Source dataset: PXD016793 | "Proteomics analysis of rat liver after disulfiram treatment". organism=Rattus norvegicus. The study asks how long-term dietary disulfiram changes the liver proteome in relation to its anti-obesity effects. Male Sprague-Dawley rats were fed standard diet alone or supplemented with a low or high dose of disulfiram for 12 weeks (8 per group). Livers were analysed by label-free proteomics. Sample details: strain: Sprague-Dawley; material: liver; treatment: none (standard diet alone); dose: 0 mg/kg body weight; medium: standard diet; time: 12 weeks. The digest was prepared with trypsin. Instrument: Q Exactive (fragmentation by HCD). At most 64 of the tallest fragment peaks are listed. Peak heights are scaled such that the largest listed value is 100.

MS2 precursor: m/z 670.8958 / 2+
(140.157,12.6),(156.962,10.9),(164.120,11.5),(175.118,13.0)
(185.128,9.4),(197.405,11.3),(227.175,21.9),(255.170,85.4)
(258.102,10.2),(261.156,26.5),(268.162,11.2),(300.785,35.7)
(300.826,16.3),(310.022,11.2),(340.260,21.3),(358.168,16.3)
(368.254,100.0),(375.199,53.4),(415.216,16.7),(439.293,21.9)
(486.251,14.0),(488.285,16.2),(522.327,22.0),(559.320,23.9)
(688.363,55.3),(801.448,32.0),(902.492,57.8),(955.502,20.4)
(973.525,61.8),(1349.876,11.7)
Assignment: (fo)-LLLATIEAINGGK (very likely)
Elemental formula: C60H105N15O19; Explained intensity: 77%; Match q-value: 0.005; Observed mass: 1339.777 Da; Residues the ladder does not order: L1-L2, G11-K13
Assignments: y3 = 261.156 | y4 = 375.199 | y5 = 488.285 | y6 = 559.320 | y7 = 688.363 | y8 = 801.448 | y9 = 902.492 | y10 = 973.525 | b2 = 255.170 | b3 = 368.254 | b4 = 439.293 | y4-NH3 = 358.168 | b5-H2O = 522.327 | a2 = 227.175 | a3 = 340.260 | internal LA = 185.128 | internal ATIE = 415.216